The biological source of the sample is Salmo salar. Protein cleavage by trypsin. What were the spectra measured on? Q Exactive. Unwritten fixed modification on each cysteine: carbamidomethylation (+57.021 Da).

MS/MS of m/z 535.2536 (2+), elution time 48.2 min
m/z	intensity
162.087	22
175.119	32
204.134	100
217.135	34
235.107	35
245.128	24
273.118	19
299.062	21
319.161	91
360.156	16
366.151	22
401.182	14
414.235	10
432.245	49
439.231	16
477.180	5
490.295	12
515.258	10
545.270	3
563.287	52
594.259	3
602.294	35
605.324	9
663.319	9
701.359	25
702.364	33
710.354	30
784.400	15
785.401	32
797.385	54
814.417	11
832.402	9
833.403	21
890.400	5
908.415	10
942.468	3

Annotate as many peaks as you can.
204.13  y2 +GK
319.16  y3 +D
432.25  y4 +I
563.29  y5 +M
710.35  y6 +F
797.39  y7 +S
273.12  b3 +SGQ
414.24  y4-H2O
545.27  y5-H2O
908.42  y8-NH3
235.11  SF internal
360.16  MID internal
366.15  SFM internal

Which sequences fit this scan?
SGQSFMIDGK
ID confidence: confident
Runners-up: none found
Likely co-fragmented peptide: SM(ox)MVYYTR (2+), giving y1 175.12, y3 439.23, y4 602.29, y5 701.36, y6 832.40